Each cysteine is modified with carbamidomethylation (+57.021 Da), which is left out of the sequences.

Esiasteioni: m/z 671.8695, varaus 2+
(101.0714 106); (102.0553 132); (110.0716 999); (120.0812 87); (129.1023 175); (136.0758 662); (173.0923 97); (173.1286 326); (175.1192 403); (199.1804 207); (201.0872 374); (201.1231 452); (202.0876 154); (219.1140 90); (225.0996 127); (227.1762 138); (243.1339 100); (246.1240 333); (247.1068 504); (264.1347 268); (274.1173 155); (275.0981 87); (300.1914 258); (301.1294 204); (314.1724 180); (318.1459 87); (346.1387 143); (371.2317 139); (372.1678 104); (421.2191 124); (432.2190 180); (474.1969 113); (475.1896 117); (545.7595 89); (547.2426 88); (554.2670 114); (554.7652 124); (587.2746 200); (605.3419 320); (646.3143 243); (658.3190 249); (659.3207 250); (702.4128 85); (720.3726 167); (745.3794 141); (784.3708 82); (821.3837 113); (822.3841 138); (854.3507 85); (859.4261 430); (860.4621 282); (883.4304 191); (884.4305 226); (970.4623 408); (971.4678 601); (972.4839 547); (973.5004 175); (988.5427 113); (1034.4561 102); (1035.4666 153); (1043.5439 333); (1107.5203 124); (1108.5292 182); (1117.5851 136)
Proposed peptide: SIVAINVVDQER
Confidence: 0.50
Close rivals: SLVAINVVDQER - 0.50
These differ only by I and L, which have the same mass.
Measured neutral mass: 1341.724 Da
Fragment assignments (first sequence): y1+ at 175.12, y3+ at 432.22, y4+ at 547.24, y5+ at 646.31, y6+ at 745.38, y7+ at 859.43, y9+ at 1043.54, b2+ at 201.12, b3+ at 300.19, b4+ at 371.23, a2+ at 173.13, internal-VVD at 314.17, immonium Q at 101.07, immonium E at 102.06

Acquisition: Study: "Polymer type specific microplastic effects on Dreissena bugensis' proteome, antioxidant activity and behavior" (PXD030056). The material is from Dreissena rostriformis bugensis. The sample: material: digestive gland. Proteins were proteolysed with trypsin. Source instrument: Q Exactive HF-X.